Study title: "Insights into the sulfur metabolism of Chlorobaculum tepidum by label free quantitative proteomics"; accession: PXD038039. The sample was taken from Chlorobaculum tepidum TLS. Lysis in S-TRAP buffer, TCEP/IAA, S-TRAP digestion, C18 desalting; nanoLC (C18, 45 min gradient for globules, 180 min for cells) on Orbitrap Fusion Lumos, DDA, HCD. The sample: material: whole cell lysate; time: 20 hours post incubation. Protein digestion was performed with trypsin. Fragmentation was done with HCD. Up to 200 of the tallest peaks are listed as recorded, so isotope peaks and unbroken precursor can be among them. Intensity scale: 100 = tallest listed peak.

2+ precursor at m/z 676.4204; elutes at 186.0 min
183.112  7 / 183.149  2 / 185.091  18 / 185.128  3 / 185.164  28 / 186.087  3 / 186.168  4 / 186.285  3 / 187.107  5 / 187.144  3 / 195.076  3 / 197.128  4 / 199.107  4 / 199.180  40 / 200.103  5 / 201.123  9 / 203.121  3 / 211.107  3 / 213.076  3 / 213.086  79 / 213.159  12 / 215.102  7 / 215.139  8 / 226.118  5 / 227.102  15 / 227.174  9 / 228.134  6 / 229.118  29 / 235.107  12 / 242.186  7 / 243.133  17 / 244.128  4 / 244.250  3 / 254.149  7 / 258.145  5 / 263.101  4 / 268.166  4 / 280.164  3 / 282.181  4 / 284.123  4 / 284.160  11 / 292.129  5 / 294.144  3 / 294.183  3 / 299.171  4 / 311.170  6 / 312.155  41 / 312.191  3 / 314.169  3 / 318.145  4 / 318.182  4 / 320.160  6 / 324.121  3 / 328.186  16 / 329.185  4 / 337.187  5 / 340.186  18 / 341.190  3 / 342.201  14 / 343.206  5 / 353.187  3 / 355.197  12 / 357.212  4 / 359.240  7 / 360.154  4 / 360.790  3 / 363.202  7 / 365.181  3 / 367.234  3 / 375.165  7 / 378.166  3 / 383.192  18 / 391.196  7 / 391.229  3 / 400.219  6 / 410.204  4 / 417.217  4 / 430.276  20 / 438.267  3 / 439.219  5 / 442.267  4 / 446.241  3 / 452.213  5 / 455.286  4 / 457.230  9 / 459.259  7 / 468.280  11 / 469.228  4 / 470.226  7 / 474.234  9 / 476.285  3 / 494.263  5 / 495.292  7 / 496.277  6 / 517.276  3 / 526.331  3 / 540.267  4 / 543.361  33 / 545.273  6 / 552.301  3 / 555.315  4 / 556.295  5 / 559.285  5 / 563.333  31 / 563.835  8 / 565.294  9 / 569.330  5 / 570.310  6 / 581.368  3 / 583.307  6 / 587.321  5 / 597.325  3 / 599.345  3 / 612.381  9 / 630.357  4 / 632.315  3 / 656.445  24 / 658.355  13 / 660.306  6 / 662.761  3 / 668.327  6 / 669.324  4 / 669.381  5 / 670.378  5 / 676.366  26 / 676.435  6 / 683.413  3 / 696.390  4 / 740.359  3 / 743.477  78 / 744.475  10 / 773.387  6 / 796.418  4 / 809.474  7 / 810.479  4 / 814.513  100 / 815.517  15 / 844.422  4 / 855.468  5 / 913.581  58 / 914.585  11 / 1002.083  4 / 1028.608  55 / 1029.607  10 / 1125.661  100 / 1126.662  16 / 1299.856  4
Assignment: LLPDVASLIAALR (firm, 99%)
PTMs: none
Formula: C62H110N16O17
Matched intensity: 55%
Bond coverage: 9 of 12
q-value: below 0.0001
Protein match: RecBCD enzyme subunit RecD (recD, Q8KDI0)
Protein positions: 67-79
Neutral mass: 1350.826 Da
Labelled peaks: 359.240 = y3 +ALR; 430.276 = y4 +A; 543.361 = y5 +I; 656.445 = y6 +L; 743.477 = y7 +S; 814.513 = y8 +A; 913.581 = y9 +V; 1028.608 = y10 +D; 1125.661 = y11 +P; 563.333 = y11^2; 227.174 = b2 +LL; 696.390 = b7; 809.474 = b8 +L; 526.331 = y5-NH3; 199.180 = a2; 183.112 = internal SL-H2O; 185.091 = internal PD-CO; 185.128 = internal IA; 187.107 = internal DV-CO; 201.123 = internal SL; 213.086 = internal PD; 215.102 = internal DV; 258.145 = internal VAS; 312.155 = internal PDV; 383.192 = internal PDVA; 470.226 = internal PDVAS; 583.307 = internal PDVASL; 563.835 = y11^2+i; 744.475 = y7+i; 810.479 = b8+i; 815.517 = y8+i; 914.585 = y9+i; 1029.607 = y10+i; 1126.662 = y11+i